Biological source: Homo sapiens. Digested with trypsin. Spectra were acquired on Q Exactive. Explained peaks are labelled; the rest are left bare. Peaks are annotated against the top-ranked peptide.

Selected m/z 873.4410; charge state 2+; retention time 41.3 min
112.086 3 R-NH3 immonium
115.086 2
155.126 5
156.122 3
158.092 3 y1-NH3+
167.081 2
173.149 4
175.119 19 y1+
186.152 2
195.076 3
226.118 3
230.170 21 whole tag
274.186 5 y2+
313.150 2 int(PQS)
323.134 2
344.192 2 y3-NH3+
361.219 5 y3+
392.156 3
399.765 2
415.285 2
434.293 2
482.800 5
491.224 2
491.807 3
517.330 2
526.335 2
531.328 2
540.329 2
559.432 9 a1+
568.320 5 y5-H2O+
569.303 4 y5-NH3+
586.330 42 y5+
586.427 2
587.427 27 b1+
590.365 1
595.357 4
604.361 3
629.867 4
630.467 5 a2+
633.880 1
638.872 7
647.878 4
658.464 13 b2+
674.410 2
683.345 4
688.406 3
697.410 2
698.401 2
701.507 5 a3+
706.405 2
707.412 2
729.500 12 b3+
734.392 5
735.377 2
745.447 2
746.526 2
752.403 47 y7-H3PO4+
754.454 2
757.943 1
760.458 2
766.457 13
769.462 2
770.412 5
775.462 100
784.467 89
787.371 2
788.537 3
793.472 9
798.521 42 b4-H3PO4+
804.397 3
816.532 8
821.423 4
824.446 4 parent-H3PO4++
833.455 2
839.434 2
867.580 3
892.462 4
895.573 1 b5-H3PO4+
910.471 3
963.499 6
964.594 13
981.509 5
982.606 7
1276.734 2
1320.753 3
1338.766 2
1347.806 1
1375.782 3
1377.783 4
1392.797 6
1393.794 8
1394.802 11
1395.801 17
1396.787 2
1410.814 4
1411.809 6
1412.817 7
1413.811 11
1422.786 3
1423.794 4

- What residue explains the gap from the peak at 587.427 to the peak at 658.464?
  They sit 71.037 apart, and that matches alanine (A) (residue mass 71.037).

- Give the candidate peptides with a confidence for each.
  (tmt)-K(tmt)AAS(ph)PS(ph)PQSVR
Match confidence: near certain, 99%

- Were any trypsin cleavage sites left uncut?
  1, namely after K1.

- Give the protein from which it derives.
  Serine/arginine repetitive matrix protein 1 (SRRM1, Q8IYB3), residues 735 to 745.